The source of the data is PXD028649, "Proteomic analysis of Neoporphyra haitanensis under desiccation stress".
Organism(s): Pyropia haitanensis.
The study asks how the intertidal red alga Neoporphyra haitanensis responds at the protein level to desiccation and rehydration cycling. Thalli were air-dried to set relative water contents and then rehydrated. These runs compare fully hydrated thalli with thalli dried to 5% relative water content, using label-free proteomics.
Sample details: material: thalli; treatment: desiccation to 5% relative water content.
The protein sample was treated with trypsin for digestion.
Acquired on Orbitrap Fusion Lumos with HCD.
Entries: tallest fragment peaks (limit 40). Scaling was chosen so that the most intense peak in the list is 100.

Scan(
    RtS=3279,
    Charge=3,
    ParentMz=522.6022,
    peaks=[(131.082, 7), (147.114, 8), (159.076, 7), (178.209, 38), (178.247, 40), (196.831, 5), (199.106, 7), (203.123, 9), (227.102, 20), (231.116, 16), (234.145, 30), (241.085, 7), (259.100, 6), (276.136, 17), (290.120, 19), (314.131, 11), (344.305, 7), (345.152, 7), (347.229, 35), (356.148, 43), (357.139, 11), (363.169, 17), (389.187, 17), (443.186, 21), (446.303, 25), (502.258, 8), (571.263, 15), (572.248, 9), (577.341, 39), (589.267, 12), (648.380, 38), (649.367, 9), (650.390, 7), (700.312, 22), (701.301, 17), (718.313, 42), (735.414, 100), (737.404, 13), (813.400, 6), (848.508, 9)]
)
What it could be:
1. QFSPEEISAMVLSK - 99%
PTMs: none; Calculated monoisotopic mass: 1564.7807 Da; Error: +2.6 ppm; Matched intensity: 69%; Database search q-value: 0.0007; Observed mass: 1564.785 Da; Residues the ladder does not order: Q1-F2, P4-E5
Ions assigned: {"internal-SA-28": 131.082, "y1": 147.114, "internal-SA": 159.076, "internal-MV-28": 203.123, "internal-PE": 227.102, "internal-MV": 231.116, "y2": 234.145, "b2": 276.136, "internal-SAM": 290.120, "y3": 347.229, "internal-PEE": 356.148, "b3": 363.169, "internal-SAMV": 389.187, "y4": 446.303, "b5-18": 571.263, "b5-17": 572.248, "y5": 577.341, "b5": 589.267, "y6": 648.380, "b6": 718.313, "y7": 735.414, "y8": 848.508}